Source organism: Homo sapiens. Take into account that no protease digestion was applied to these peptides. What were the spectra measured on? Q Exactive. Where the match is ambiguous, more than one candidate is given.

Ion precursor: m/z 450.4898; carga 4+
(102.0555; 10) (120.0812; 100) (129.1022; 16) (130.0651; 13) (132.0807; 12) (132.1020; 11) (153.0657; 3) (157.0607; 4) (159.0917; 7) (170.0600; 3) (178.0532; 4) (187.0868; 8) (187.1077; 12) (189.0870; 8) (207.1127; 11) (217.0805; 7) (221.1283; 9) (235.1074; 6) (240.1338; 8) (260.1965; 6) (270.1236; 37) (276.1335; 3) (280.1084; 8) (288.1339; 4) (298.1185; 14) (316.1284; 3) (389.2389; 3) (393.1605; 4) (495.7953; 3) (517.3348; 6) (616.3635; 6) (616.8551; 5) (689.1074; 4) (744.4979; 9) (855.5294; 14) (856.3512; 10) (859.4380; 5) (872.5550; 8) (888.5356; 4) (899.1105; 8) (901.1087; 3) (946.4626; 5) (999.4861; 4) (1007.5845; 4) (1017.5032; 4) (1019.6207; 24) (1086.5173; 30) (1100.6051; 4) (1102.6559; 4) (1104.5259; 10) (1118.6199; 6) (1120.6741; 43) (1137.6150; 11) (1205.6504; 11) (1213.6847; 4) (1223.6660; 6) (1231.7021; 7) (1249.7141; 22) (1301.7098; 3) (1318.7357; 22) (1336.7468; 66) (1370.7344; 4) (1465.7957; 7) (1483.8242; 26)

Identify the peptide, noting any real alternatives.
#1 EWFSETFQKVKEKL 0.99

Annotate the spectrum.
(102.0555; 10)[a1] (120.0812; 100)[immonium F] (129.1022; 16)[?] (130.0651; 13)[?] (132.0807; 12)[?] (132.1020; 11)[y1] (153.0657; 3)[?] (157.0607; 4)[?] (159.0917; 7)[immonium W] (170.0600; 3)[?] (178.0532; 4)[?] (187.0868; 8)[?] (187.1077; 12)[?] (189.0870; 8)[internal SE-28] (207.1127; 11)[internal FS-28] (217.0805; 7)[internal SE] (221.1283; 9)[?] (235.1074; 6)[internal FS] (240.1338; 8)[?] (260.1965; 6)[y2] (270.1236; 37)[?] (276.1335; 3)[internal FQ] (280.1084; 8)[?] (288.1339; 4)[a2] (298.1185; 14)[b2-18] (316.1284; 3)[b2] (389.2389; 3)[y3] (393.1605; 4)[?] (495.7953; 3)[?] (517.3348; 6)[y4] (616.3635; 6)[?] (616.8551; 5)[?] (689.1074; 4)[?] (744.4979; 9)[y6] (855.5294; 14)[y7-17] (856.3512; 10)[?] (859.4380; 5)[?] (872.5550; 8)[y7] (888.5356; 4)[?] (899.1105; 8)[?] (901.1087; 3)[?] (946.4626; 5)[?] (999.4861; 4)[?] (1007.5845; 4)[?] (1017.5032; 4)[?] (1019.6207; 24)[y8] (1086.5173; 30)[?] (1100.6051; 4)[?] (1102.6559; 4)[y9-18] (1104.5259; 10)[?] (1118.6199; 6)[?] (1120.6741; 43)[y9] (1137.6150; 11)[?] (1205.6504; 11)[?] (1213.6847; 4)[?] (1223.6660; 6)[?] (1231.7021; 7)[y10-18] (1249.7141; 22)[y10] (1301.7098; 3)[?] (1318.7357; 22)[y11-18] (1336.7468; 66)[y11] (1370.7344; 4)[?] (1465.7957; 7)[y12-18] (1483.8242; 26)[y12]

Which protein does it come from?
Apolipoprotein C-I (APOC1, P02654), residues 66 to 79.

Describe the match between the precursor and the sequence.
m/z calculated: 450.4898. Resulting error: 0.0 ppm.

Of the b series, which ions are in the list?
b2.